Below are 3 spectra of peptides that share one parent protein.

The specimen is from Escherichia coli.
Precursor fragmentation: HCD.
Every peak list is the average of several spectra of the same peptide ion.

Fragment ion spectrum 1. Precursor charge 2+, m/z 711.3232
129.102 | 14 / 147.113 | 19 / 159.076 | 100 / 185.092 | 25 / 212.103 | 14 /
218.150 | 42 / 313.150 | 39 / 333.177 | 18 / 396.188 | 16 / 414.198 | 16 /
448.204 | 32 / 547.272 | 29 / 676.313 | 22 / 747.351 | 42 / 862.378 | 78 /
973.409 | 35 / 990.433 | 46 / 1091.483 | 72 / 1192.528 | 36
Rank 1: TGATTQDAEVDDAK - 99%
Identified fragments:
147.11: y(1)
218.15: y(2)
333.18: y(3)
448.20: y(4)
547.27: y(5)
676.31: y(6)
747.35: y(7)
862.38: y(8)
990.43: y(9)
1091.48: y(10)
1192.53: y(11)
159.08: b(2)
129.10: y(1)-H2O
973.41: y(9)-NH3
212.10: b(3)-H2O
313.15: b(4)-H2O
414.20: b(5)-H2O

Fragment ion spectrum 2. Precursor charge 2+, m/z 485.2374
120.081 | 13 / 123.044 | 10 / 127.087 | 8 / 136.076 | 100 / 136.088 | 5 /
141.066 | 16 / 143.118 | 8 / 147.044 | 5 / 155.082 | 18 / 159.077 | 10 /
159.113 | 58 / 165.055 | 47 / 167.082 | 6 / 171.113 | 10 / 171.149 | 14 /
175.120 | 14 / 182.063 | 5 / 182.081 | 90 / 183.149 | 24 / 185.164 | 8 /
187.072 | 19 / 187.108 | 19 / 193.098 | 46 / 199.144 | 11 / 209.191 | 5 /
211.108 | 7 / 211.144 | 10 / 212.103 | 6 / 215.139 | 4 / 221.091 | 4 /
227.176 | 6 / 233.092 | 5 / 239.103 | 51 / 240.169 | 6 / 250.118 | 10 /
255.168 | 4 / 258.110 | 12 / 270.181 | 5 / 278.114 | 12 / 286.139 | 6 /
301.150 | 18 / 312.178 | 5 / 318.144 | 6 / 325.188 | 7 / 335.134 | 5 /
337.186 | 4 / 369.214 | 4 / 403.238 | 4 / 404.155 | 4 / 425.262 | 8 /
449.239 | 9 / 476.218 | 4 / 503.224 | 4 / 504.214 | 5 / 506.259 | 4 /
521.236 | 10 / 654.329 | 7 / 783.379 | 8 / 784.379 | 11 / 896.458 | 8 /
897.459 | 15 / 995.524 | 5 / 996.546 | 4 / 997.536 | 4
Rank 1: SVNYGPLGY - 99%
Identified fragments:
182.08: y(1)
239.10: y(2)
449.24: y(4)
506.26: y(5)
187.11: b(2)
301.15: b(3)
521.24: b(5)
221.09: y(2)-H2O
503.22: b(5)-H2O
504.21: b(5)-NH3
159.11: a(2)
127.09: internal GP-CO
143.12: internal LG-CO
155.08: internal GP
171.11: internal LG
183.15: internal PL-CO
211.14: internal PL
250.12: internal NY-CO
278.11: internal NY
318.14: internal YGP
325.19: internal GPLG
335.13: internal NYG
136.08: imm. Y

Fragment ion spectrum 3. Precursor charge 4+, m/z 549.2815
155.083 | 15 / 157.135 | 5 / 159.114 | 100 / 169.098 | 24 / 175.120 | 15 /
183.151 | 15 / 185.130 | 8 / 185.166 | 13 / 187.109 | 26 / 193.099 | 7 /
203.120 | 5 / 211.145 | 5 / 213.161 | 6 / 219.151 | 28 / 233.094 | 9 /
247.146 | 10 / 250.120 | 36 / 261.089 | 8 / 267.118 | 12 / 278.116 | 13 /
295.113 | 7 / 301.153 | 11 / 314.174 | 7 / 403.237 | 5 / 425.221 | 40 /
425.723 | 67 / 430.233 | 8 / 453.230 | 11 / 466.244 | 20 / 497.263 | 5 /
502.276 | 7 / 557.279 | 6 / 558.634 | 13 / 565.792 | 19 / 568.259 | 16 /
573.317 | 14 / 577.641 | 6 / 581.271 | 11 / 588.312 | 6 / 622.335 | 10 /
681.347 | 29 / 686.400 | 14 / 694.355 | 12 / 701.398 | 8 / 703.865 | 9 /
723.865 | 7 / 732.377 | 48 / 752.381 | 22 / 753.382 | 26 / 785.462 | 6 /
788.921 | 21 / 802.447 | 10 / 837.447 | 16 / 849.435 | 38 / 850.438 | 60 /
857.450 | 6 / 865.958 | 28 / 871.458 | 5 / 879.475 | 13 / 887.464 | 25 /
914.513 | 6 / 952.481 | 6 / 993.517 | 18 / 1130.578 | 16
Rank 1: SVNYGPLGYIHNGKIDYQR - 99%
Identified fragments:
175.12: y(1)
466.24: y(3)
581.27: y(4)
694.36: y(5)
879.48: y(7)
993.52: y(8)
497.26: y(8)++
1130.58: y(9)
565.79: y(9)++
622.34: y(10)++
703.87: y(11)++
732.38: y(12)++
788.92: y(13)++
837.45: y(14)++
558.63: y(14)+++
865.96: y(15)++
577.64: y(15)+++
187.11: b(2)
301.15: b(3)
557.28: y(9)-NH3++
723.87: y(12)-NH3++
857.45: y(15)-NH3++
169.10: b(2)-H2O
159.11: a(2)
155.08: internal GP
183.15: internal PL-CO
211.15: internal PL
250.12: internal NY-CO
278.12: internal NY

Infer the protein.
L-asparaginase 2 (ansB, P00805).

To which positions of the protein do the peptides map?
SVNYGPLGY (195-203), SVNYGPLGYIHNGKIDYQR (195-213), TGATTQDAEVDDAK (297-310).

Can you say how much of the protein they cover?
The peptides cover 33 of the 348 residues, i.e. 9%.